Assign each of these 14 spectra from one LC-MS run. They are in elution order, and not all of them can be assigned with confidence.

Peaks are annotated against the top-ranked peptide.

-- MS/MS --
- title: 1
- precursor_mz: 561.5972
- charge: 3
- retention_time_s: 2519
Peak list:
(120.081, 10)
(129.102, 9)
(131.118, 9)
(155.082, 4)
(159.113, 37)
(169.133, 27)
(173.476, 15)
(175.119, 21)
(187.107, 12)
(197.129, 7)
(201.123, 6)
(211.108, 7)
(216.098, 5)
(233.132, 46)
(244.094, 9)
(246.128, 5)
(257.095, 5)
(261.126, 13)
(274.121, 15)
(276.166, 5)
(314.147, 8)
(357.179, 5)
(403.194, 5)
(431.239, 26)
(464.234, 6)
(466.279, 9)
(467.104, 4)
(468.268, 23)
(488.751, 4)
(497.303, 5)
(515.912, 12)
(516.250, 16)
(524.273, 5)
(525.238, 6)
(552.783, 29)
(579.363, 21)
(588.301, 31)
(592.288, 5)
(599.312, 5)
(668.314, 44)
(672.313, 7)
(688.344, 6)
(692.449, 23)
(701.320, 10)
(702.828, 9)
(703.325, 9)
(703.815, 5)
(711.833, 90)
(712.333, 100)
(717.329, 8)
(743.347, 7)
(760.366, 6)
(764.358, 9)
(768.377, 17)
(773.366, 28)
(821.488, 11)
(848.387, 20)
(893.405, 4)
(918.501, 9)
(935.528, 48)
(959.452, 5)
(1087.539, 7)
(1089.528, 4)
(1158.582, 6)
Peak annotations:
175.119 y1+
197.129 b2-CH4SO+
233.132 a2+
244.094 internal GAD
261.126 b2+
431.239 y7++
464.234 y4+
488.751 y8++
524.273 y9++
552.783 y10++
588.301 y11++
592.288 y5+
668.314 y12++
688.344 y6-NH3+
702.828 y13-H2O++
703.325 y13-NH3++
711.833 y13++
712.333 y13++ iso1
768.377 y14++
1087.539 y10-NH3+
1158.582 y11-NH3+
Possible peptides:
- M[Oxidation]LSC[Carbamidomethyl]AGADRLQTGMR, probability 99%
Another precursor seems to contribute: SVNELIYKR/2 at m/z 561.32, with b2+ 187.107, y3+ 466.279, y4+ 579.363, y5+ 692.449, y6+ 821.488, y7+ 935.528

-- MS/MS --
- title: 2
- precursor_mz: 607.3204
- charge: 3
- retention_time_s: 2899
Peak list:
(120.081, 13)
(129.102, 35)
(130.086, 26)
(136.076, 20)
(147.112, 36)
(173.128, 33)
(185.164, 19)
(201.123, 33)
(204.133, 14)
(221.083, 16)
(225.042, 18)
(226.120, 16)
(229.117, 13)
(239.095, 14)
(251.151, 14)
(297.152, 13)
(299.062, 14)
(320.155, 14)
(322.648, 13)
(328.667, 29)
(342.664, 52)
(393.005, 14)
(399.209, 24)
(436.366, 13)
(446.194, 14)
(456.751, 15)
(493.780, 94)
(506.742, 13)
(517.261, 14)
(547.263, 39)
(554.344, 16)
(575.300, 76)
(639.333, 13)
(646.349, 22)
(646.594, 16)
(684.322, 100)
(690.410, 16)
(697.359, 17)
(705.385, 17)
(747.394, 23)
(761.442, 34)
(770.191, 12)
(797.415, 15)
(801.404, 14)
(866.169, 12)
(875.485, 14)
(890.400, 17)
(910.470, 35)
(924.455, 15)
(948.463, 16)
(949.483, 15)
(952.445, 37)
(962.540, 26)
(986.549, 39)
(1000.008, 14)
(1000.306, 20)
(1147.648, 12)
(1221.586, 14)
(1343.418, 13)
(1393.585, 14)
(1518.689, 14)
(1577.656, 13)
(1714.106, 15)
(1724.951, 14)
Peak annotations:
120.081 F immonium
129.102 y1-H2O+
130.086 y1-NH3+
136.076 Y immonium
147.112 y1+
204.133 y2+
342.664 b5++
399.209 b6++
547.263 b4+
646.349 y7+
684.322 b5+
747.394 y8+
797.415 b6+
910.470 y9+
Possible peptides:
- QRFDHILYTGNTAVGK, probability 99%

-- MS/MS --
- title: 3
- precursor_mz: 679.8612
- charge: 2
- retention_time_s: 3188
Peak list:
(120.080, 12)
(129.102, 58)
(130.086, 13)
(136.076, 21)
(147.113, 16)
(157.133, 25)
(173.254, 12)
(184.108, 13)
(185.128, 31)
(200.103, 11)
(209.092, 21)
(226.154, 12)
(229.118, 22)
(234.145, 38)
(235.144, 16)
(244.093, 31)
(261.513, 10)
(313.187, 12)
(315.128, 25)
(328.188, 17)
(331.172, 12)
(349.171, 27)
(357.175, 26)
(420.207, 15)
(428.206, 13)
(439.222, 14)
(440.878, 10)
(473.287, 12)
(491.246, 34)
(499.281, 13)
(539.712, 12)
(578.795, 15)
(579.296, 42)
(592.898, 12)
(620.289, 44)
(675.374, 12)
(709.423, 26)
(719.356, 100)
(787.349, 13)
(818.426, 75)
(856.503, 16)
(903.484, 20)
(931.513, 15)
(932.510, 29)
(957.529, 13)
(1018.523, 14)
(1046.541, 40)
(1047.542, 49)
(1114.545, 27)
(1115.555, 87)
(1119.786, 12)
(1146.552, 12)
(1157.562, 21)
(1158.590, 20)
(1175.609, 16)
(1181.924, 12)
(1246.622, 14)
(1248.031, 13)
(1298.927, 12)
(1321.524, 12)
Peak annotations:
129.102 y1-H2O+
130.086 y1-NH3+
147.113 y1+
157.133 a2+
185.128 b2+
200.103 internal AQ
229.118 internal DL
234.145 y2+
244.093 internal QD
313.187 b3+
315.128 internal AQD
328.188 internal DLV
349.171 y3+
357.175 internal QDL
420.207 y4+
491.246 y5+
578.795 y11-H2O++
620.289 y6+
719.356 y7+
818.426 y8+
931.513 y9+
1046.541 y10+
1047.542 y10+ iso1
1157.562 y11-NH3+
Possible peptides:
- LAQDLVVEAADSK, probability 99%
Protein match: Dystonin (Dst, Q91ZU6); Position in protein: 5055-5067; Species: Mus musculus

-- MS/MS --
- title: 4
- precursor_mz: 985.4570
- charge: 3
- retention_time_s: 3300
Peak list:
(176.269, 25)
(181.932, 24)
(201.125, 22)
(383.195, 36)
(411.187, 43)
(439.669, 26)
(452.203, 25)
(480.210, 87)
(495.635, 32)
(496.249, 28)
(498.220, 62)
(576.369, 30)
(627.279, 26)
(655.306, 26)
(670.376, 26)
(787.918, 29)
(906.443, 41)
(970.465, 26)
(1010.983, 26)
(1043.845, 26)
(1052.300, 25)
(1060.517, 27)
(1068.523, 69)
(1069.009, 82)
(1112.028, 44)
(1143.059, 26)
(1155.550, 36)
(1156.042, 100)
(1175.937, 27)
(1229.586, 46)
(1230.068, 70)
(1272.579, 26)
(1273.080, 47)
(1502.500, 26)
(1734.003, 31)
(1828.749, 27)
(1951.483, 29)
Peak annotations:
383.195 a4+
411.187 b4+
480.210 b5-H2O+
498.220 b5+
627.279 b6-H2O+
970.465 y17++
1010.983 y18-H2O++
1068.523 y19++
1112.028 y20++
1155.550 y21++
1272.579 y23++
1273.080 y23++ iso1
Possible peptides:
- [Gln->pyro-Glu]-QADLSFSSPVEMKNEKSEEEQSSASVK, probability 60%
- none of these, probability 40%

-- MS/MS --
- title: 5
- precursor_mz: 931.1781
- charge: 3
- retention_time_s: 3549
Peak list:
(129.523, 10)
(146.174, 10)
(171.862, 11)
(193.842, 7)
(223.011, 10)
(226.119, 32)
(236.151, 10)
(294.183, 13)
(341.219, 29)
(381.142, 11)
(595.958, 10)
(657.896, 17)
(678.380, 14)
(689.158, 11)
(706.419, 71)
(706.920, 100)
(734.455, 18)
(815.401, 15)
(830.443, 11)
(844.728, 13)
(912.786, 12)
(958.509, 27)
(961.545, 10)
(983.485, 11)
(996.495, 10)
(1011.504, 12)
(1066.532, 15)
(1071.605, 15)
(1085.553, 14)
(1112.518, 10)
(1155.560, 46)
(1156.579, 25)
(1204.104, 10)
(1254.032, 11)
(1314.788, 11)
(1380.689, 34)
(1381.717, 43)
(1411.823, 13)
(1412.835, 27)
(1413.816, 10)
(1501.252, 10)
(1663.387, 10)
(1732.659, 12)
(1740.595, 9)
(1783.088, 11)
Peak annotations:
294.183 internal PPV
341.219 y3+
657.896 y13++
706.419 y14++
706.920 y14++ iso1
734.455 y7+
815.401 b8+
983.485 b10+
1066.532 b11-H2O+
1155.560 b12+
1314.788 y13+
1380.689 b14+
1411.823 y14+
Possible peptides:
- [Gln->pyro-Glu]-QPTLHGPTPATAPQPPVAEALPKPAPPK, probability 90%
Protein match: Protein piccolo (Pclo, Q9QYX7); Position in protein: 651-678; Species: Mus musculus

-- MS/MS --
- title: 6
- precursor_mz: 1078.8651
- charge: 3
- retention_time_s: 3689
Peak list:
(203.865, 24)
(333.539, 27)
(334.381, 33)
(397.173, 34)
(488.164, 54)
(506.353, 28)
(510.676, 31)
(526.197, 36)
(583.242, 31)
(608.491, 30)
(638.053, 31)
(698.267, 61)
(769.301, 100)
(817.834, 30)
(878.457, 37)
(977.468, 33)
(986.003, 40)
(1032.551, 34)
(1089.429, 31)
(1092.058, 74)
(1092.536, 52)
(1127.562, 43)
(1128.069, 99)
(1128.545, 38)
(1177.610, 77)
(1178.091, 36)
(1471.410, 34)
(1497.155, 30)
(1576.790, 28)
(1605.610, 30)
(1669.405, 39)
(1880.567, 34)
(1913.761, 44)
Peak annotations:
397.173 b4+
583.242 b6+
698.267 b7+
769.301 b8+
1092.058 y20++
1127.562 y21++
1128.069 y21++ iso1
Possible peptides:
- [Gln->pyro-Glu]-QVADEGDALVAGGVSQTPSYLSC[Carbamidomethyl]KSEVEVKK, probability 60%
- none of these, probability 40%

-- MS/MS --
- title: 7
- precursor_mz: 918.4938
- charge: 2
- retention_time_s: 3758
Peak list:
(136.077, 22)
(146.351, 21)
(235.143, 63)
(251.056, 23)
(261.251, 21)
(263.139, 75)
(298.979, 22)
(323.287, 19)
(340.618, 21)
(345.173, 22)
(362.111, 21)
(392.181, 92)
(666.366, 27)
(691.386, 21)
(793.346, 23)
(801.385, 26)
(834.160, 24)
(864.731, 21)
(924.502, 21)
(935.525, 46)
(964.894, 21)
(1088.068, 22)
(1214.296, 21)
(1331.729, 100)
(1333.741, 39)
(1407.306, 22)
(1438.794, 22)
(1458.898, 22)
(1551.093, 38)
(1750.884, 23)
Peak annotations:
136.077 Y immonium
235.143 a2+
263.139 b2+
392.181 b3+
666.366 y12++
935.525 y8+
1331.729 y12+
Possible peptides:
- VYEIPGLEPITYEGKK, probability 90%
Protein match: Large ribosomal subunit protein mL37 (Mrpl37, Q921S7); Position in protein: 49-64; Species: Mus musculus

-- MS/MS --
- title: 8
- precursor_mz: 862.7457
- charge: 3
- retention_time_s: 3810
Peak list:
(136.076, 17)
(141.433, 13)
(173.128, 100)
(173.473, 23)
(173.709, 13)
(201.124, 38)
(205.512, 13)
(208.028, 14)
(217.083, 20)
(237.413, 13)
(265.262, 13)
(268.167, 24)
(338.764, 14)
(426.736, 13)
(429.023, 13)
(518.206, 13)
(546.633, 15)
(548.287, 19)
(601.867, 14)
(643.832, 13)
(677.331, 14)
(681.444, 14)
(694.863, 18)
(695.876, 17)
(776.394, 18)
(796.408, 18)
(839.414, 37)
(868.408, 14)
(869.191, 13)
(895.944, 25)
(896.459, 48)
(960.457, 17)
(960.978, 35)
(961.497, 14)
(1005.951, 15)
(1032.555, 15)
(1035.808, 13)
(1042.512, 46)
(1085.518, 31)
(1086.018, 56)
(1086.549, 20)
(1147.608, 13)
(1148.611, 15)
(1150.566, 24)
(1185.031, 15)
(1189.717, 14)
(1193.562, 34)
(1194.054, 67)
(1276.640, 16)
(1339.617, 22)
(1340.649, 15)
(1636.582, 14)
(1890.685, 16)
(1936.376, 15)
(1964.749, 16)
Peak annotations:
136.076 Y immonium
173.128 a2+
201.124 b2+
548.287 y4+
677.331 y5+
694.863 y11++
776.394 y6+
839.414 y14++
895.944 y15++
960.457 y16++
1032.555 y8+
1085.518 b19++
1086.018 b19++ iso1
1185.031 y20-NH3++
1193.562 y20++
1194.054 y20++ iso1
Possible peptides:
- SLSESYELSSDLQDKQVEMLER, probability 90%
Protein match: IQ motif and SEC7 domain-containing protein 1 (Iqsec1, Q8R0S2); Position in protein: 104-125; Species: Mus musculus

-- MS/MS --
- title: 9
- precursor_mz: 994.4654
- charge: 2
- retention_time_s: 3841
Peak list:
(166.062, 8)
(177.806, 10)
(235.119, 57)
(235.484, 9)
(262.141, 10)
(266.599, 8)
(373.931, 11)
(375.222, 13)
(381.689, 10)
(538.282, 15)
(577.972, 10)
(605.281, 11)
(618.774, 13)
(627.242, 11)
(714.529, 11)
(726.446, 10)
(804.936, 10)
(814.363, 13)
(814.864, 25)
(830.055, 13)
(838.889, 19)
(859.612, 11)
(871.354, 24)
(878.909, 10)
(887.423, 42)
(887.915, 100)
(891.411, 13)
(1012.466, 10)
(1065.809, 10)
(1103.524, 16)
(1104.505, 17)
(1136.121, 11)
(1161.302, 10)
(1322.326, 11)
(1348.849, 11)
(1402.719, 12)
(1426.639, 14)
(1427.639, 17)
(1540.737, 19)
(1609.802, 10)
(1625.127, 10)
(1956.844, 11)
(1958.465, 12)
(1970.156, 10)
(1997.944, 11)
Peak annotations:
262.141 y2+
375.222 y3+
538.282 y4+
838.889 y13++
878.909 y14-NH3++
887.423 y14++
891.411 y7+
1426.639 y11+
1427.639 y11+ iso1
Possible peptides:
- VDPHLC[Carbamidomethyl]DFLESHYLDK, probability 90%
Protein match: Ferritin (Q3THE6); Position in protein: 122-137; Species: Mus musculus

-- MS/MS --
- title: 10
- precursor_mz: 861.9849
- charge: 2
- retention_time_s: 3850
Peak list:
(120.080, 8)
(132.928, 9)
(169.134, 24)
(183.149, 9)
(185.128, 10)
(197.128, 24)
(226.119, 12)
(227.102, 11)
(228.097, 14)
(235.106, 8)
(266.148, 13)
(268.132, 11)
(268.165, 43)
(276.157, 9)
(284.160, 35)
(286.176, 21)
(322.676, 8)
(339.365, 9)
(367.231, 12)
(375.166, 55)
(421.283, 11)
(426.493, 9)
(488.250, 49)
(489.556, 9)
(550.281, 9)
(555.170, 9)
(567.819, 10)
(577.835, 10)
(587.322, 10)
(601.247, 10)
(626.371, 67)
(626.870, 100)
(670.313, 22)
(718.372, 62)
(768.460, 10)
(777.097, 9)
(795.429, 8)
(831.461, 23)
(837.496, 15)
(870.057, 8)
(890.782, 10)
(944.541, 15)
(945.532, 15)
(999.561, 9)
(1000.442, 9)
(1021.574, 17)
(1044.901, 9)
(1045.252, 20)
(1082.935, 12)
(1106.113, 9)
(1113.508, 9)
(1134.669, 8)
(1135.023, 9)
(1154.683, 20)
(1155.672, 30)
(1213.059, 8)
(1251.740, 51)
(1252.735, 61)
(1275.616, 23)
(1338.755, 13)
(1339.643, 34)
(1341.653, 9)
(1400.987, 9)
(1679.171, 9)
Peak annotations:
266.148 internal PVS-H2O
268.132 b3-H2O+
284.160 internal PVS
421.283 internal PPLL
550.281 y6+
577.835 y12++
626.371 y13++
626.870 y13++ iso1
718.372 y8+
831.461 y9+
944.541 y10+
1154.683 y12+
1155.672 b12-H2O+
1251.740 y13+
1252.735 y13+ iso1
1338.755 y14+
Possible peptides:
- STPVSPPLLLPATGGTSK, probability 90%
Protein match: Gamma-aminobutyric acid receptor subunit alpha-6 (Gabra6, P16305); Position in protein: 399-416; Species: Mus musculus

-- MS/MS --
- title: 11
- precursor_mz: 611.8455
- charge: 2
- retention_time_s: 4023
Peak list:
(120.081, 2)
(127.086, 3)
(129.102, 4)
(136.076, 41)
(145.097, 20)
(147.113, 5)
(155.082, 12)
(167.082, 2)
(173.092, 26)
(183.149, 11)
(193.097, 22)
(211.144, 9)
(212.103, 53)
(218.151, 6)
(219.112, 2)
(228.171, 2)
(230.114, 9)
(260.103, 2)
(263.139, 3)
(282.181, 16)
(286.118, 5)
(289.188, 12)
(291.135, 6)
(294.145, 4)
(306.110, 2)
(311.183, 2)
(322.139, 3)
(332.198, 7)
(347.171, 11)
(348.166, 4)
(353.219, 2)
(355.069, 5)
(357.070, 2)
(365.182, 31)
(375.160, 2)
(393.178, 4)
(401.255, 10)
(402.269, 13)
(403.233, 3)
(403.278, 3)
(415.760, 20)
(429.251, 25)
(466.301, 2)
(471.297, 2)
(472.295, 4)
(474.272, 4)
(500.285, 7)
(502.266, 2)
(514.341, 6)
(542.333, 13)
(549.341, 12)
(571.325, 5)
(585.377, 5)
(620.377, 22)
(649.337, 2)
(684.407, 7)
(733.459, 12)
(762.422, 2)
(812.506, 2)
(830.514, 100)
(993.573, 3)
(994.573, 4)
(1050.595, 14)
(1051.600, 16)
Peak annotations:
120.081 F immonium
129.102 y1-H2O+
136.076 Y immonium
145.097 a2+
147.113 y1+
155.082 b2-H2O+
173.092 b2+
183.149 internal PL-CO
211.144 internal PL
212.103 b3-H2O+
218.151 y2+
219.112 internal AF
230.114 b3+
282.181 internal PLA
289.188 y3+
322.139 internal TGY
332.198 internal LAF
365.182 a4+
393.178 b4+
402.269 y4+
403.233 internal AFIA
415.760 y8++
429.251 internal PLAF
542.333 internal PLAFI
549.341 y5+
620.377 y6+
733.459 y7+
830.514 y8+
993.573 y9+
994.573 y9+ iso1
1050.595 y10+
1051.600 y10+ iso1
Possible peptides:
- ATGYPLAFIAAK, probability 99%
Protein match: Carbamoyl-phosphate synthase [ammonia], mitochondrial (Cps1, Q8C196); Position in protein: 729-740; Species: Mus musculus

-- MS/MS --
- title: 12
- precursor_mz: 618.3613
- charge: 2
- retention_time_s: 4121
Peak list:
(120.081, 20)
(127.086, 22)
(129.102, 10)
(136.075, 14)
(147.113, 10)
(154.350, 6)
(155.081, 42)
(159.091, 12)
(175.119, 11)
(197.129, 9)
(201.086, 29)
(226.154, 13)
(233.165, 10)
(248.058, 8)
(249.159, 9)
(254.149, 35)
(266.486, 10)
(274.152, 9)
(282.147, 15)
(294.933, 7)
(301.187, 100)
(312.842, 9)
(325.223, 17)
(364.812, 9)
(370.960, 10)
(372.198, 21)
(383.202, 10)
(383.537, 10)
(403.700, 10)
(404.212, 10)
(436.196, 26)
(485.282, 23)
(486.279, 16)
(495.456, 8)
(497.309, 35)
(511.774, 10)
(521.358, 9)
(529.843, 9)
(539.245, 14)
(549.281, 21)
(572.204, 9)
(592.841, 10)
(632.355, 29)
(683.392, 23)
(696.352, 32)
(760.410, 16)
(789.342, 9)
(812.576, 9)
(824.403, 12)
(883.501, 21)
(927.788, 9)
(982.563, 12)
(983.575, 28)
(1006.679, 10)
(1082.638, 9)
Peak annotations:
127.086 a2+
129.102 y1-H2O+
147.113 y1+
155.081 b2+
159.091 W immonium
226.154 a3+
254.149 b3+
301.187 y3+
497.309 y5+
683.392 y6+
883.501 y8+
982.563 y9+
Possible peptides:
- GPVVSLWPVPGK, probability 99%
Protein match: Glycerophosphocholine cholinephosphodiesterase ENPP6 (Enpp6, Q8BGN3); Position in protein: 271-282; Species: Mus musculus

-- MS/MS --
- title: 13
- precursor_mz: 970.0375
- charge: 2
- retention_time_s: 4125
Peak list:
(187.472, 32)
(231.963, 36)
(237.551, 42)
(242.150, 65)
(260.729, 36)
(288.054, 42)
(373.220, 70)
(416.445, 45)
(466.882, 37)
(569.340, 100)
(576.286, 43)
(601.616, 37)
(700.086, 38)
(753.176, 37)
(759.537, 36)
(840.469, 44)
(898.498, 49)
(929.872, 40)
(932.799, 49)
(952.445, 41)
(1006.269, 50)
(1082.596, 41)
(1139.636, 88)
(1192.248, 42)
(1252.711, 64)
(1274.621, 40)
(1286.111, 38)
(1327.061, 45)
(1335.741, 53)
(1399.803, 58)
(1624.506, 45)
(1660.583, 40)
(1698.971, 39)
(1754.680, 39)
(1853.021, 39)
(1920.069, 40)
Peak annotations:
242.150 b2+
373.220 y3+
569.340 y5+
840.469 y16-H2O++
898.498 y8+
1139.636 y11+
1252.711 y12+
Possible peptides:
- LQQAVM[Oxidation]LGALTEVPVPTR, probability 90%
Protein match: Electrogenic sodium bicarbonate cotransporter 1 (Slc4a4, O88343); Position in protein: 305-322; Species: Mus musculus

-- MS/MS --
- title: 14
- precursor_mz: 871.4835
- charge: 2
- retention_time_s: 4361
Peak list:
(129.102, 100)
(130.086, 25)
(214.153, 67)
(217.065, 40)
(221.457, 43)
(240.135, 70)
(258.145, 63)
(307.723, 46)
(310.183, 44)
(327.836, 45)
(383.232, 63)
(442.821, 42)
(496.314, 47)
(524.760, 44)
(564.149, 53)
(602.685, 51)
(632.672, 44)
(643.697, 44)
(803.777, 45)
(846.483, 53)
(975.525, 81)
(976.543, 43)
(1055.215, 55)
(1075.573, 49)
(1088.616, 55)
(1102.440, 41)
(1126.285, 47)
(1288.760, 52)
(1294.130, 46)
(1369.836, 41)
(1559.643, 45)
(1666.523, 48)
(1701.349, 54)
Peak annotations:
129.102 y1-H2O+
130.086 y1-NH3+
240.135 b2+
258.145 y2-H2O+
846.483 y7+
975.525 y8+
1088.616 y9+
1288.760 y11+
Possible peptides:
- [Gln->pyro-Glu]-QKVDSLLESLEKIEK, probability 90%
Protein match: Heterogeneous nuclear ribonucleoproteins C1/C2 (Hnrnpc, Q9Z204); Position in protein: 206-220; Species: Mus musculus

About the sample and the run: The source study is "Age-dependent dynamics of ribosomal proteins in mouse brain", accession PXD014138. Source species: Mus musculus. Conditions of this sample: strain: CD-1 IGS. The protein sample was treated with trypsin for digestion. Mass spectrometer: Orbitrap Fusion.